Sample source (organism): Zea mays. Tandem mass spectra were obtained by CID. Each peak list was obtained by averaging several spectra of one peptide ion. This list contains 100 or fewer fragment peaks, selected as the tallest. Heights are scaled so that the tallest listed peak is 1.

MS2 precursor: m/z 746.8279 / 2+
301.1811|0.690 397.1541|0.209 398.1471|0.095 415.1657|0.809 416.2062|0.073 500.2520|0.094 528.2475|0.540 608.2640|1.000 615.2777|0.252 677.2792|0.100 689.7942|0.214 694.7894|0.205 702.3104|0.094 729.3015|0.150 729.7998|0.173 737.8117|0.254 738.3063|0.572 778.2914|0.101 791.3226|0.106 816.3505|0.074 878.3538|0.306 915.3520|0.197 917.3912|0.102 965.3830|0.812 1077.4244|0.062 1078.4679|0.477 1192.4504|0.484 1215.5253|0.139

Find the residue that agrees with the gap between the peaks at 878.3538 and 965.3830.
Here the gap is 87.0292, a match for serine (S) with its residue mass of 87.0320.

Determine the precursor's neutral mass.
1491.641 Da, obtained as 2 × (m/z − 1.00728).

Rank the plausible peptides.
NYHLSSNTC[Carbamidomethyl]DPGK
Estimated probability: 99%

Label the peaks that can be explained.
[(301.1811, "y3"), (397.1541, "b3-H2O"), (415.1657, "b3"), (416.2062, "y4"), (500.2520, "a4"), (528.2475, "b4"), (608.2640, "y11++"), (615.2777, "b5"), (677.2792, "y6"), (689.7942, "y12++"), (702.3104, "b6"), (737.8117, "precursor-H2O++"), (738.3063, "precursor-NH3++"), (791.3226, "y7"), (816.3505, "b7"), (878.3538, "y8"), (917.3912, "b8"), (965.3830, "y9"), (1077.4244, "b9"), (1078.4679, "y10"), (1192.4504, "b10"), (1215.5253, "y11")]

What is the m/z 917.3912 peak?
For m/z 917.3912, the assignment is b8: the first 8 residues (NYHLSSNT), charge 1+.

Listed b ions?
b3, b4, b5, b6, b7, b8, b9 and b10.